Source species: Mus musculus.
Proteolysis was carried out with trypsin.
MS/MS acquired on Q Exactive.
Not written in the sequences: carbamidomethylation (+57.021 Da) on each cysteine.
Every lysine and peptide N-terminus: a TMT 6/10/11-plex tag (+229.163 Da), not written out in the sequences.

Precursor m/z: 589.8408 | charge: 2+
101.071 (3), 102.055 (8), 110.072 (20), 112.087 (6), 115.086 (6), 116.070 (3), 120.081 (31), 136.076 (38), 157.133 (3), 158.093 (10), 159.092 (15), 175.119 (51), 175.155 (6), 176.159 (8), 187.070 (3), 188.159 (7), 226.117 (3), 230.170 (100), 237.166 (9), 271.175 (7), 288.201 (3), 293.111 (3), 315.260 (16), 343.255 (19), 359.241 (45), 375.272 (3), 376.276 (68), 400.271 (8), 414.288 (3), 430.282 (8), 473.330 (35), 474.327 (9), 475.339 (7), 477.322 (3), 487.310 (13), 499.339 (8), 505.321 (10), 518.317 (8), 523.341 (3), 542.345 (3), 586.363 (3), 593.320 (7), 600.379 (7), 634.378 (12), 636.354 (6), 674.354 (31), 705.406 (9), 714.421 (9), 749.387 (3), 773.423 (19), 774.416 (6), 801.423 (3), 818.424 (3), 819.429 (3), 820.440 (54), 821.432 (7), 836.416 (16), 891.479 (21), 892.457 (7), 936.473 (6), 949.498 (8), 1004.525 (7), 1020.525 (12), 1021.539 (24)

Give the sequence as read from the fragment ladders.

Precursor m/z = 589.8408, charge = 2+, neutral mass = 1177.667 Da.

The y-ion series, read from the C-terminus, with a start of 19.018 (water plus a proton):
y1 175.119: +156.101 = R
y2 288.201: +113.082 = L/I
y3 359.241: +71.040 = A
y 749.387: +390.146 = an unassigned stretch
y 836.416: +87.029 = S
Between the last y ion and the whole peptide (MH+): 342.26 = L/I with the terminal +229.16

b ions: N-terminus first, starting mass one proton (1.007):
b1 343.255: +342.248 = L/I with the terminal +229.16
b2 430.282: +87.027 = S
b3 487.310: +57.028 = G
b4 634.378: +147.068 = F
b5 705.406: +71.028 = A
b6 820.440: +115.034 = D
b7 891.479: +71.039 = A
Final b -> MH+ less water: 269.18 = maybe L/I + R; order not shown

Spectrum assigned to LSGFADALR (calc. 1177.666 Da). These steps cannot tell L from I.

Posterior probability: 0.99
Fragment annotation: 175.119 = y1, 288.201 = y2, 359.241 = y3, 749.387 = y7, 836.416 = y8, 343.255 = b1, 430.282 = b2, 487.310 = b3, 634.378 = b4, 705.406 = b5, 820.440 = b6, 891.479 = b7, 158.093 = y1-NH3, 271.175 = y2-NH3, 674.354 = y6-H2O, 818.424 = y8-H2O, 315.260 = a1, 112.087 = immonium R-NH3, 120.081 = immonium F, 230.170 = cleaved tag